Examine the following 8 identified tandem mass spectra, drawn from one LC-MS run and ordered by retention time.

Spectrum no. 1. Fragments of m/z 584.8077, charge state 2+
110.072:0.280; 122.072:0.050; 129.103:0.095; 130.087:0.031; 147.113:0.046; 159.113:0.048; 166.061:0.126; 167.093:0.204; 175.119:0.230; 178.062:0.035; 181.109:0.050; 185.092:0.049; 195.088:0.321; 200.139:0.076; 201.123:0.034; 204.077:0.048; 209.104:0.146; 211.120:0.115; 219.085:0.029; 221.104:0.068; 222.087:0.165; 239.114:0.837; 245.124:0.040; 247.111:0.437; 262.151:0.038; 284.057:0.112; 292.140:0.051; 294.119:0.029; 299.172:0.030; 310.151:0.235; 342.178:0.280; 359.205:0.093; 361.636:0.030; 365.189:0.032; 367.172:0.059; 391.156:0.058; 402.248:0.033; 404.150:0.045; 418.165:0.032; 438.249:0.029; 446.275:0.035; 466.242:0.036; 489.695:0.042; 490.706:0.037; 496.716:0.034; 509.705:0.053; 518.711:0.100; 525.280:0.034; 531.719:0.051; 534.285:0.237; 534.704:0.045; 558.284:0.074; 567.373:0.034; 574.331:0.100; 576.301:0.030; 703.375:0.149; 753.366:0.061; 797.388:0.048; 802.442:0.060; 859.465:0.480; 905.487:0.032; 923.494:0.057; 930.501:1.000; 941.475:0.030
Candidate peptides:
- THAGVEQAISR - 0.99
Intensity explained: 57%
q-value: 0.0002
Precursor neutral mass: 1167.601 Da
Fragment assignments:
imm. H: 110.07
y1: 175.12
internal-HA-CO: 181.11
internal-IS: 201.12
internal-HA: 209.10
a2: 211.12
b2-H2O: 221.10
b2: 239.11
y2-NH3: 245.12
y2: 262.15
b3-H2O: 292.14
b3: 310.15
b4: 367.17
a5: 438.25
y4: 446.28
b5: 466.24
y10-H2O++: 525.28
y10++: 534.29
y5: 574.33
y6: 703.38
y7: 802.44
y8: 859.47
y9: 930.50

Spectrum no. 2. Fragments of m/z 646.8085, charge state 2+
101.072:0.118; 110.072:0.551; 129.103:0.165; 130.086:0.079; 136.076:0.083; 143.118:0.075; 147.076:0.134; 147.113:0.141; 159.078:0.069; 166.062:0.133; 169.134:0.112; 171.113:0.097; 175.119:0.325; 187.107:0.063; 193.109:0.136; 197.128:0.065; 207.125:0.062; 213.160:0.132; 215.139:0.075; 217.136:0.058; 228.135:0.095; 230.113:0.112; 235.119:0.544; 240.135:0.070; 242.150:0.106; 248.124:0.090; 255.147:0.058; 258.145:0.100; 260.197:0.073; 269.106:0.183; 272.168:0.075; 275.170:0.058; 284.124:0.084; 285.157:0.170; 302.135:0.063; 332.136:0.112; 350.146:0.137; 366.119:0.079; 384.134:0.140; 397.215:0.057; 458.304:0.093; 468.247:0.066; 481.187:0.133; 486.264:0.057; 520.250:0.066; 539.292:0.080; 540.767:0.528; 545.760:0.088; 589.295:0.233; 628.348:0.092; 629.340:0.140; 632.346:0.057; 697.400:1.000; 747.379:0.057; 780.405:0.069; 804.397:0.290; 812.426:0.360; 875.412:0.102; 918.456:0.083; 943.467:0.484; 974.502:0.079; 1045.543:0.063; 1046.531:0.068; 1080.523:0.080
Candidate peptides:
- DPHMDPVQTPR - 0.99
Intensity explained: 58%
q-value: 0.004
Precursor neutral mass: 1291.602 Da
Fragment assignments:
imm. Q: 101.07
imm. H: 110.07
internal-PV-CO: 169.13
y1: 175.12
internal-PV: 197.13
internal-PH-CO: 207.13
internal-VQ: 228.14
internal-QT: 230.11
internal-PH: 235.12
y2-NH3: 255.15
internal-HM: 269.11
b3-H2O: 332.14
b3: 350.15
internal-HMD: 384.13
b4: 481.19
y9++: 540.77
y10++: 589.30
y6: 697.40
y7: 812.43
y8: 943.47
y9: 1080.52

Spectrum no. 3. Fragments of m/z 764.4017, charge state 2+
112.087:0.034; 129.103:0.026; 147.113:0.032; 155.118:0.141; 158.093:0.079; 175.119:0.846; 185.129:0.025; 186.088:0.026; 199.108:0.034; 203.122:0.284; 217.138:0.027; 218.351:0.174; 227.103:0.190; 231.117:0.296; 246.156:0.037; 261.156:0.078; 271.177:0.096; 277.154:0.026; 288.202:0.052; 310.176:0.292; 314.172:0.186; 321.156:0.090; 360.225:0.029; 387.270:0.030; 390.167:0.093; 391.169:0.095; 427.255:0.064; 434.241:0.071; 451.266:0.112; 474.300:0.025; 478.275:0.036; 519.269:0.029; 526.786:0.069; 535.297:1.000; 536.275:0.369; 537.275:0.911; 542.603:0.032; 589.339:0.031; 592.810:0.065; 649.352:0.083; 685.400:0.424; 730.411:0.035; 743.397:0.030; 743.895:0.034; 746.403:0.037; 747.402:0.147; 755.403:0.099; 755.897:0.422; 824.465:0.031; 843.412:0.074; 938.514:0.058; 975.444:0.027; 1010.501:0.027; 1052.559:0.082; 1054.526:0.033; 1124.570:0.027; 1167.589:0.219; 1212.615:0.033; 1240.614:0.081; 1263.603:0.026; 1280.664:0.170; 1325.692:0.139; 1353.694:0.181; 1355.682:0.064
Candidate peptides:
- VMIDNNRPNSVLR - 0.90
Intensity explained: 57%
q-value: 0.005
Precursor neutral mass: 1526.789 Da
Fragment assignments:
imm. R-NH3: 112.09
y1-NH3: 158.09
y1: 175.12
a2: 203.12
b2: 231.12
y2-NH3: 271.18
y2: 288.20
y3: 387.27
y4: 474.30
y8++: 478.28
y9-NH3++: 526.79
y9++: 535.30
y10++: 592.81
y11++: 649.35
y6: 685.40
parent-H2O++: 755.40
parent-NH3++: 755.90
y7-NH3: 824.47
b7: 843.41
y8-NH3: 938.51
y9-NH3: 1052.56
y10-NH3: 1167.59
a11: 1212.62
b11: 1240.61
y11-NH3: 1280.66
a12: 1325.69
b12: 1353.69

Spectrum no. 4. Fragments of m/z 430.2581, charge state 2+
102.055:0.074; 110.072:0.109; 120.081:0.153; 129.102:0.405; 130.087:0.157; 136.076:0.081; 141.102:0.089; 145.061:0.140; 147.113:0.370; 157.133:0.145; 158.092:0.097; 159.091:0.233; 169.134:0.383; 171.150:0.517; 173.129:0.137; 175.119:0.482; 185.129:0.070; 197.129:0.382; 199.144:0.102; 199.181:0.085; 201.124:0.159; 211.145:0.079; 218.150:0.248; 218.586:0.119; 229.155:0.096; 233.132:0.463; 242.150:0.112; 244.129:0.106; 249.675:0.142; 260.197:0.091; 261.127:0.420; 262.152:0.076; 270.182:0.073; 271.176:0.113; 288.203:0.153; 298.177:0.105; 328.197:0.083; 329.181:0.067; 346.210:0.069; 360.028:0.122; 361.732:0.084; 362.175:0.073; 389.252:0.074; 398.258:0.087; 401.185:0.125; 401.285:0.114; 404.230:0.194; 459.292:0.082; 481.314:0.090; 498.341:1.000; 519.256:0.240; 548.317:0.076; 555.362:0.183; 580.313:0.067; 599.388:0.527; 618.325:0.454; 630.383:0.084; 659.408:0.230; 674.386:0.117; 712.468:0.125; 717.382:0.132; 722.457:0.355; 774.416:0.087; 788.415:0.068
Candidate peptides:
- M[+15.9949]LTPIIR - 0.99
Intensity explained: 37%
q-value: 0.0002
Precursor neutral mass: 858.502 Da
Fragment assignments:
y1-NH3: 158.09
y1: 175.12
b2-CH4SO: 197.13
a2: 233.13
y4++: 249.68
b2: 261.13
y2-NH3: 271.18
y2: 288.20
b3-CH4SO: 298.18
b3: 362.18
parent-CH4SO++: 398.26
y3: 401.29
y4-NH3: 481.31
y4: 498.34
y5: 599.39
y6: 712.47

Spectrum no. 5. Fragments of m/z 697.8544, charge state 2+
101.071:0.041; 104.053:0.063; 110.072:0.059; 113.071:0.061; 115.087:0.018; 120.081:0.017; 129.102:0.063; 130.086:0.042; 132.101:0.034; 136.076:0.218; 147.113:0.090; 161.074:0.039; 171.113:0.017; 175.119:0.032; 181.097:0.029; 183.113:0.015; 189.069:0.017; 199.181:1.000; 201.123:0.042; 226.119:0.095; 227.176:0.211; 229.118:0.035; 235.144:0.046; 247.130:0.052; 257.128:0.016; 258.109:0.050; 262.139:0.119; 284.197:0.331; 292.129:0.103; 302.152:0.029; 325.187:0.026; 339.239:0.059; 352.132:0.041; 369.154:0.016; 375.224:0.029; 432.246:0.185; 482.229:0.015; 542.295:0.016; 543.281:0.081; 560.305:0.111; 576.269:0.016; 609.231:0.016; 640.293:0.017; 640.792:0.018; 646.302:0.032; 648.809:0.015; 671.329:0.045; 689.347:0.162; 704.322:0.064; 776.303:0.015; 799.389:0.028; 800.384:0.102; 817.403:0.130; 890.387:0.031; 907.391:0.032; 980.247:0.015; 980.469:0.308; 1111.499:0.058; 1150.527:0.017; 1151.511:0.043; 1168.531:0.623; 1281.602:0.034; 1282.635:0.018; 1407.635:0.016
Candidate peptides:
- LIGMYQEQGIDK - 0.99
Intensity explained: 84%
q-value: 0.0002
Precursor neutral mass: 1393.694 Da
Fragment assignments:
imm. Q: 101.07
imm. M: 104.05
y1-H2O: 129.10
y1-NH3: 130.09
imm. Y: 136.08
y1: 147.11
internal-GM-CO: 161.07
internal-IG: 171.11
internal-GM: 189.07
a2: 199.18
internal-ID-CO: 201.12
b2: 227.18
internal-ID: 229.12
internal-QE: 258.11
y2: 262.14
b3: 284.20
internal-YQ: 292.13
internal-IGM: 302.15
internal-GMY: 352.13
y3: 375.22
y4: 432.25
y8-NH3++: 482.23
y5-H2O: 542.30
y5-NH3: 543.28
y5: 560.31
y6-H2O: 671.33
y6: 689.35
y7-H2O: 799.39
y7-NH3: 800.38
y7: 817.40
y8: 980.47
y9: 1111.50
y10-H2O: 1150.53
y10-NH3: 1151.51
y10: 1168.53
y11: 1281.60

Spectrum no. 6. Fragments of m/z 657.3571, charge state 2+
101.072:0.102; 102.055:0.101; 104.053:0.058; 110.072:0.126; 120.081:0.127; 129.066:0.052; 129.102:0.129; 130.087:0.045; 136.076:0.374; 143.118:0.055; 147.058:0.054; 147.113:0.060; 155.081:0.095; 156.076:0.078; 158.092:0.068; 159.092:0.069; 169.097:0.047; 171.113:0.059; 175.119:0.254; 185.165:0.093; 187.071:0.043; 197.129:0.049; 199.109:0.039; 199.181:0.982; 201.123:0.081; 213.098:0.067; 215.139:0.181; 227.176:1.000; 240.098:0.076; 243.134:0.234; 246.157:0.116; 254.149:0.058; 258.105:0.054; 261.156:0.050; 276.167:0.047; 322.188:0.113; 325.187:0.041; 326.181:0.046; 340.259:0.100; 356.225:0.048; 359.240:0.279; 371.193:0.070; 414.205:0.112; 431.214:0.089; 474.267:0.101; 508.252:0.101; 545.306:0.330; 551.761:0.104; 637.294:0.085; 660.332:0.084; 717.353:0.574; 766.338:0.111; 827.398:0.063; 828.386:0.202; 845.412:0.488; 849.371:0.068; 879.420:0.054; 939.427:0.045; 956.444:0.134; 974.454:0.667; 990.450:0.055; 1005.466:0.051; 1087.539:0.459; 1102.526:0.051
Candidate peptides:
- LLIEQGDADIAR - 0.99
Intensity explained: 68%
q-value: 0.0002
Precursor neutral mass: 1312.700 Da
Fragment assignments:
imm. Q: 101.07
imm. E: 102.06
y1-NH3: 158.09
y1: 175.12
internal-DA: 187.07
a2: 199.18
internal-IE-CO: 215.14
b2: 227.18
internal-IE: 243.13
y2: 246.16
b3: 340.26
y3: 359.24
internal-IEQ: 371.19
y8-H2O++: 414.21
y4: 474.27
y5: 545.31
y6: 660.33
y7: 717.35
y8-H2O: 827.40
y8-NH3: 828.39
y8: 845.41
y9-H2O: 956.44
y9: 974.45
y10: 1087.54

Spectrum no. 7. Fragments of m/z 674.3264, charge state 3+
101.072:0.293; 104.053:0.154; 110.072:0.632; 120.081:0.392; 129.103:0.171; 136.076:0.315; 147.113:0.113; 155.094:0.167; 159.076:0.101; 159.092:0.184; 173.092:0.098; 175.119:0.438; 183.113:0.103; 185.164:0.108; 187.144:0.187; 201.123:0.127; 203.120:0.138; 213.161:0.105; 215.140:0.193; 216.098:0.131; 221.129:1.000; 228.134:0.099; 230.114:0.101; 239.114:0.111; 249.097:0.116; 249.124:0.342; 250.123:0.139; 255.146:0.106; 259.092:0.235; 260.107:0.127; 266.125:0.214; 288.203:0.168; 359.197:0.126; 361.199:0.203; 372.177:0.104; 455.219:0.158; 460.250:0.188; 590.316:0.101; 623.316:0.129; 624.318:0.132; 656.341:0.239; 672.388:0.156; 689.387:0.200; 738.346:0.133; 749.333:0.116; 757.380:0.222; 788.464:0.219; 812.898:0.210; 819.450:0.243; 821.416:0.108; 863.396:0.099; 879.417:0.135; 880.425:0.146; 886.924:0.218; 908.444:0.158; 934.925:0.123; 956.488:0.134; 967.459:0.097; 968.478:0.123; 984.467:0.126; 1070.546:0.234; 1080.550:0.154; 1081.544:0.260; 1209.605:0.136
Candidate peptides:
- TFMQSDQINHFQGNVVR - 0.99
Intensity explained: 42%
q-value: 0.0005
Precursor neutral mass: 2019.957 Da
Fragment assignments:
imm. Q: 101.07
imm. M: 104.05
imm. H: 110.07
imm. F: 120.08
y1: 175.12
a2: 221.13
b2: 249.12
y11++: 656.34
y6: 672.39
y13++: 757.38
y14-NH3++: 812.90
y7: 819.45
y14++: 821.42
y15++: 886.92
y8: 956.49
y9: 1070.55

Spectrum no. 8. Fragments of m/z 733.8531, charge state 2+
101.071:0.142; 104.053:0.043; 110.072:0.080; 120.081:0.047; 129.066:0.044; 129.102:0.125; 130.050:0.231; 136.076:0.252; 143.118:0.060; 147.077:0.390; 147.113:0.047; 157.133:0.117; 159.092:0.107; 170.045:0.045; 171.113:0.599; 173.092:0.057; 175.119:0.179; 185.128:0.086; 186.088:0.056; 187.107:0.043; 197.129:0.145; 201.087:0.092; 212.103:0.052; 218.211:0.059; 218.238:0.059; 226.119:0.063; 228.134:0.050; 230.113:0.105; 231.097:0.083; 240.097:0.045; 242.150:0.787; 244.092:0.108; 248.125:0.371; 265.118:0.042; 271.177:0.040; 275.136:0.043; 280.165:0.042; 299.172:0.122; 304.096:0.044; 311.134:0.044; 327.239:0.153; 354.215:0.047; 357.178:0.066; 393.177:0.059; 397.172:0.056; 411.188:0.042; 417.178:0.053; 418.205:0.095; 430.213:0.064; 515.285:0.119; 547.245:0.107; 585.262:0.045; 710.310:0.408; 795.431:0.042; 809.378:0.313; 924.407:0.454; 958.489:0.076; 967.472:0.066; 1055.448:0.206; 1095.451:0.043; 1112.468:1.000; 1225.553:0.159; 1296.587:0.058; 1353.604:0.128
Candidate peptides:
- IGALGMDVYENER - 0.99
Intensity explained: 62%
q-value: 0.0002
Precursor neutral mass: 1465.692 Da
Fragment assignments:
internal-GA-CO: 101.07
imm. M: 104.05
internal-GA: 129.07
imm. Y: 136.08
a2: 143.12
internal-AL-CO: 157.13
b2: 171.11
y1: 175.12
internal-AL: 185.13
b3: 242.15
internal-EN: 244.09
internal-GALG: 299.17
internal-GMD: 304.10
internal-LGMD: 417.18
y3: 418.21
y4: 547.25
y5: 710.31
y6: 809.38
y7: 924.41
y8: 1055.45
y9-NH3: 1095.45
y9: 1112.47
y10: 1225.55
y11: 1296.59
y12: 1353.60

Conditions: Peptides were generated by digestion with trypsin. Acquired on Q Exactive.